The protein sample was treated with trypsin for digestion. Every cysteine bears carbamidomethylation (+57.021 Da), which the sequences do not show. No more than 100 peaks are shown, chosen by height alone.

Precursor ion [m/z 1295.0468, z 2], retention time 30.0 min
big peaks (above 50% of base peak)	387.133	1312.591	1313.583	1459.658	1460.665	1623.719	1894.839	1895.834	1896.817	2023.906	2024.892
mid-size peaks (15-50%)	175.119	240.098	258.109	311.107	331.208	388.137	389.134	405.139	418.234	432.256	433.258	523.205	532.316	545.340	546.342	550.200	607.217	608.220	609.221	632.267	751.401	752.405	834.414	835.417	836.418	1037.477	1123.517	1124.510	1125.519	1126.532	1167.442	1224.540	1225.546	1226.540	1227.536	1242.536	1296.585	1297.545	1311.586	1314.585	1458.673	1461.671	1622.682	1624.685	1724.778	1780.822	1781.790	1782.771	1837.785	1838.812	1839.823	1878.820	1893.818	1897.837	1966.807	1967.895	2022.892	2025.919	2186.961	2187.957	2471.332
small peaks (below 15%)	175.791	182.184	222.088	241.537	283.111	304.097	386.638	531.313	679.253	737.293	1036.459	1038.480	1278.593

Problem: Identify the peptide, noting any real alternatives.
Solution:
1) EQM(ox)YGAGGGTYFSTSSDCEITGVR (confident, 99%)

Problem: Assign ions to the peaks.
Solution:
- y1, 175.119
- y3, 331.208
- y4, 432.256
- y5, 545.340
- y7, 834.414
- y9, 1036.459
- y10, 1123.517
- y11, 1224.540
- y12, 1311.586
- y13, 1458.673
- y18, 1893.818
- b2, 258.109
- b3, 405.139
- b2-18, 240.098
- b3-18, 387.133
- b4-18, 550.200
- b5-18, 607.217
- b6-64, 632.267
- b3-18 iso1, 388.137
- y4 iso1, 433.258
- y5 iso1, 546.342
- b5-18 iso1, 608.220
- y7 iso1, 835.417
- y7 iso2, 836.418
- y10 iso1, 1124.510
- y10 iso2, 1125.519
- y10 iso3, 1126.532
- y11 iso1, 1225.546
- y11 iso2, 1226.540
- y11 iso3, 1227.536